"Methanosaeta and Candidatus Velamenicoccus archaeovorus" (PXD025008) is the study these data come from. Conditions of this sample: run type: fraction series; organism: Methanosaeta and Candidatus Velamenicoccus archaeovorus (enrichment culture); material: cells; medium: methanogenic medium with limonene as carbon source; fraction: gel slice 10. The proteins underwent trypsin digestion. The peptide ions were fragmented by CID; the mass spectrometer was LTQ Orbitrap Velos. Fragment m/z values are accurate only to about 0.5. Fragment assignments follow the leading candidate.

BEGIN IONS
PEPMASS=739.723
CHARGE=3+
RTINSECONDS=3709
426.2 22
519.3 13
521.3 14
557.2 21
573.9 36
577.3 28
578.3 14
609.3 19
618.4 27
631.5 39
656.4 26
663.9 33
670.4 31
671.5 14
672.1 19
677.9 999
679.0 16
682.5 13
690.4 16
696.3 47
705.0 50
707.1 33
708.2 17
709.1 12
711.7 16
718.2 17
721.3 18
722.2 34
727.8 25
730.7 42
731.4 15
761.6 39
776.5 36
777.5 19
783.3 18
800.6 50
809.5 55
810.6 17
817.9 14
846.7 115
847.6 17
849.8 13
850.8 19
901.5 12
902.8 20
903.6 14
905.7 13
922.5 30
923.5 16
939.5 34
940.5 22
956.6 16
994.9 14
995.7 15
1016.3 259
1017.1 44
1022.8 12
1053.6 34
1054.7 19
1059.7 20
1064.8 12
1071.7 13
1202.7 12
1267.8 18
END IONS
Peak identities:
y10++: 573.9
y5: 618.4
y11++: 631.5
y18+++: 677.9
b7: 696.3
y12++: 705.0
y13++: 761.6
b15++: 800.6
b8: 809.5
b8 M+1: 810.6
y15++: 846.7
y18++: 1016.3
b10-H2O: 1053.6
b10-H2O M+1: 1054.7
y19++: 1059.7
Candidate: VSPELGLIFDPM[+15.9949]KGVVSEQR
How sure: secure, 99%
PTMs: oxidation on M12
Molecular formula: C98H161N25O31S
Calculated monoisotopic mass: 2216.1511 Da
Matched intensity: 65%
Measured neutral mass: 2216.147 Da